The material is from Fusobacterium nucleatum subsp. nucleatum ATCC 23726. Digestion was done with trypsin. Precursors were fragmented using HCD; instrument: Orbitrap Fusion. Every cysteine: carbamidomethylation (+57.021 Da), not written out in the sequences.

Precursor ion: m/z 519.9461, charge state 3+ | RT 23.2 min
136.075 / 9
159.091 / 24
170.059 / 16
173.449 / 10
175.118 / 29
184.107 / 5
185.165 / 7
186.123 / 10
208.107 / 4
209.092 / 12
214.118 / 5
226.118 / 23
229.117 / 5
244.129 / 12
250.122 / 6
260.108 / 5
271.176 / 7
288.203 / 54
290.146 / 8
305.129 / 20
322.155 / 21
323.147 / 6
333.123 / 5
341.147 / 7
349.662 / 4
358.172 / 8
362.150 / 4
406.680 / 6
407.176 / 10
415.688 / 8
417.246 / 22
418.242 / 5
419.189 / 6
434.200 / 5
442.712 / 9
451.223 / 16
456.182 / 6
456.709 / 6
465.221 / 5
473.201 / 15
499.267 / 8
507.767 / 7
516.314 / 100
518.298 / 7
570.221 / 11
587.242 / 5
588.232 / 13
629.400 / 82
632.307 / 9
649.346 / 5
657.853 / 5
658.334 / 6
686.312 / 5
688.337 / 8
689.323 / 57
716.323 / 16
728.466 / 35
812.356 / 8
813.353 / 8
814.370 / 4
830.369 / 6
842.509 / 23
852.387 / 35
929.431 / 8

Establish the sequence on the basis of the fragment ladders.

A precursor at m/z 519.9461 with charge 3+ means a neutral mass of 1556.816 Da.

Start at 19.018 (water plus a proton) and follow the y series from the C-terminus:
y1 175.118: +156.100 = R
y2 288.203: +113.085 = L/I
y3 417.246: +129.043 = E
y4 516.314: +99.068 = V
y5 629.400: +113.086 = L/I
y6 728.466: +99.066 = V
y7 842.509: +114.043 = N
MH+ - last y ion: 715.31 = a gap of unknown composition

b ladder (N-terminus first), start = proton (1.007):
b2 244.129: +243.122 = maybe D + K, or R + S; order not shown
b3 358.172: +114.043 = N
b4 473.201: +115.029 = D
b5 588.232: +115.031 = D
b6 716.323: +128.091 = K
b7 830.369: +114.046 = N
b8 929.431: +99.062 = V

Sequence with mass gaps: (243.122 Da)NDDKNVLVELR. L = Leu or Ile.

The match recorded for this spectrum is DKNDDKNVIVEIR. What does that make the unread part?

243.122: DK, 243.122 by calculation
Total: 1556.816 Da calculated, 1556.816 Da from the precursor.

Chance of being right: 0.99
Fragment annotation: 175.118 (y1+); 288.203 (y2+); 417.246 (y3+); 516.314 (y4+); 629.400 (y5+); 728.466 (y6+); 842.509 (y7+); 657.853 (y11++); 244.129 (b2+); 358.172 (b3+); 473.201 (b4+); 588.232 (b5+); 716.323 (b6+); 830.369 (b7+); 415.688 (b7++); 929.431 (b8+); 465.221 (b8++); 271.176 (y2-NH3+); 649.346 (y11-NH3++); 226.118 (b2-H2O+); 341.147 (b3-NH3+); 570.221 (b5-H2O+); 349.662 (b6-H2O++); 812.356 (b7-H2O+); 406.680 (b7-H2O++); 407.176 (b7-NH3++); 456.709 (b8-NH3++); 186.123 (NV-CO internal); 214.118 (NV internal); 229.117 (VE internal)